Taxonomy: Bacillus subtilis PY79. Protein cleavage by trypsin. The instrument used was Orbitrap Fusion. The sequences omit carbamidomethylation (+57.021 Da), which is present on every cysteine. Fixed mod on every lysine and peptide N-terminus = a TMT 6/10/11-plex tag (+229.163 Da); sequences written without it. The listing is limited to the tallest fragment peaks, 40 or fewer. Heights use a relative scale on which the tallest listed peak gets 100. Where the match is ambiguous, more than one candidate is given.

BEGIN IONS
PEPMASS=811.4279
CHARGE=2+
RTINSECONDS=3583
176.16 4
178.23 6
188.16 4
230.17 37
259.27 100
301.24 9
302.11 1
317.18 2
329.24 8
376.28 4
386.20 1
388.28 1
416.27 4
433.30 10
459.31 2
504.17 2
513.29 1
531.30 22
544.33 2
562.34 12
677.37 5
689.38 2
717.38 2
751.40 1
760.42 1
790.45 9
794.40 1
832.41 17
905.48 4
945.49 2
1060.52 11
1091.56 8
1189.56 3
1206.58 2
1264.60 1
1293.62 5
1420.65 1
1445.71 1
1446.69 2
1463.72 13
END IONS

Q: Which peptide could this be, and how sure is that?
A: VSDWDLDEGK [0.99]

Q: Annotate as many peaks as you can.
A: 376.28 is y1, 433.30 is y2, 562.34 is y3, 677.37 is y4, 790.45 is y5, 905.48 is y6, 1091.56 is y7, 1206.58 is y8, 1293.62 is y9, 329.24 is b1, 416.27 is b2, 531.30 is b3, 717.38 is b4, 832.41 is b5, 945.49 is b6, 1060.52 is b7, 1189.56 is b8, 544.33 is y3-H2O, 513.29 is b3-H2O, 301.24 is a1, 388.28 is a2, 689.38 is a4, 302.11 is internal DW, 504.17 is internal SDWD, 230.17 is cleaved tag